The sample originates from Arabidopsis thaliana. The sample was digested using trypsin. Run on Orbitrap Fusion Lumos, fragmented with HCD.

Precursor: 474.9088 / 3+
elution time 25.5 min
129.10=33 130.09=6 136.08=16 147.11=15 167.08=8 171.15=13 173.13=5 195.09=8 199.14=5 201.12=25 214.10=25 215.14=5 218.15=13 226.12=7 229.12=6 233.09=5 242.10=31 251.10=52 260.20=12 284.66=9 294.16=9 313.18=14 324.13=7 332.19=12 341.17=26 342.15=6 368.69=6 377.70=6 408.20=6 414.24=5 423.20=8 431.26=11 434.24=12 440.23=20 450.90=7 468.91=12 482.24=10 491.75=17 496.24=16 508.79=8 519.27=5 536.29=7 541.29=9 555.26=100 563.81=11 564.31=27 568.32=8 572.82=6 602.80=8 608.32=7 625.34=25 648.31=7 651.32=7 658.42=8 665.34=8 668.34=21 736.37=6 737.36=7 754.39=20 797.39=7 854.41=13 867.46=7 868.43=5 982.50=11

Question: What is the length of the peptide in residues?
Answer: Its length is 13 residues.

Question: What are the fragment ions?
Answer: y2 218.15, y3 332.19, y4 431.26, y5 568.32, y5^2 284.66, y6 625.34, y6^2 313.18, y7 754.39, y7^2 377.70, y8^2 434.24, y9 982.50, y9^2 491.75, y10^2 541.29, b3 342.15, y2-17 201.12, y4-17 414.24, y6-17 608.32, y7-18 736.37, y7-17 737.36, y7-18^2 368.69, b6-18 651.32, parent-18^3 468.91, GHV internal 294.16, EGH internal 324.13, GHVN internal 408.20, EGHV internal 423.20

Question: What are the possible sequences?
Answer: [-17.0265]-QMVVDIEGHVNKA - high, 99%

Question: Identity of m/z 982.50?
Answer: m/z 982.50 corresponds to y9, i.e. the last 9 residues (DIEGHVNKA), charge 1+.

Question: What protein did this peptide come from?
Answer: AT4G23670 protein (At4g23670, Q9SUR0), residues 139 to 151 (other genes whose proteins hold it: 1).

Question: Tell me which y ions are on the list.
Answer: y2, y3, y4, y5, y6, y7, y8, y9 and y10.